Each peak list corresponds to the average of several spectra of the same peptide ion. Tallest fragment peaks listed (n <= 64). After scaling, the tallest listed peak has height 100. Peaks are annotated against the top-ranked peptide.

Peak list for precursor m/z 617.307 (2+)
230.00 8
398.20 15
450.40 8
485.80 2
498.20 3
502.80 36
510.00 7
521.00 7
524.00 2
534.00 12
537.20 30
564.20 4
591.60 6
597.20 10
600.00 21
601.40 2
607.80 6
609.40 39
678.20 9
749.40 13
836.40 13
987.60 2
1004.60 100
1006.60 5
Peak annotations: 678.20: y7 | 749.40: y8 | 836.40: y9 | 1004.60: y11 | 502.80: y11^2 | 230.00: b2 | 398.20: b4 | 987.60: y11-NH3
Best candidate: TQPASAASASQSK
Confidence: very likely, 90%
Next best: none
Calculated mass: 1232.5997 Da
Bond coverage: 4 of 12
Residues the ladder does not order: T1-Q2, P3-A4, A7-K13

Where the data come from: Taxon: Danio rerio. Spectra were acquired by CID fragmentation. Fragment masses are of low resolution, good to about 0.5 m/z.